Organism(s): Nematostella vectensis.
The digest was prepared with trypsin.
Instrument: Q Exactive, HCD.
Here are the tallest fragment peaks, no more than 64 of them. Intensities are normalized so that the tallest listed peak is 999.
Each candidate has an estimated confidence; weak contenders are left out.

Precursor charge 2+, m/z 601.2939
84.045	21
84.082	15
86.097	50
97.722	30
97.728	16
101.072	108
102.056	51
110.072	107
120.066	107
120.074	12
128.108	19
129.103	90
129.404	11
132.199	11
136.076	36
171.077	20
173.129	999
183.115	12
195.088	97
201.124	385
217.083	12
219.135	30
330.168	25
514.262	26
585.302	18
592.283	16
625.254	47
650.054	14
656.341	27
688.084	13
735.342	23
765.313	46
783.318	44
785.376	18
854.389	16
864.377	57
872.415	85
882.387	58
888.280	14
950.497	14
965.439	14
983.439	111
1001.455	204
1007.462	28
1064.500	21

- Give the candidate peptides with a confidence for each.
  - TVESEAAHGTVT (99%)

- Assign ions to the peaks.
  84.045 → immonium E-H2O
102.056 → y(1)-H2O
110.072 → immonium H
120.066 → y(1)
173.129 → a(2)
183.115 → b(2)-H2O
195.088 → int. HG
201.124 → b(2)
217.083 → int. ES
219.135 → y(2)
330.168 → b(3)
514.262 → y(5)
585.302 → y(6)
592.283 → parent-H2O++
656.341 → y(7)
785.376 → y(8)
864.377 → b(9)-H2O
872.415 → y(9)
882.387 → b(9)
965.439 → b(10)-H2O
983.439 → b(10)
1001.455 → y(10)
1064.500 → b(11)-H2O

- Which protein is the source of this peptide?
  Isocitrate dehydrogenase [NADP] (NEMVEDRAFT_v1g185113, A7S378), residues 301 to 312.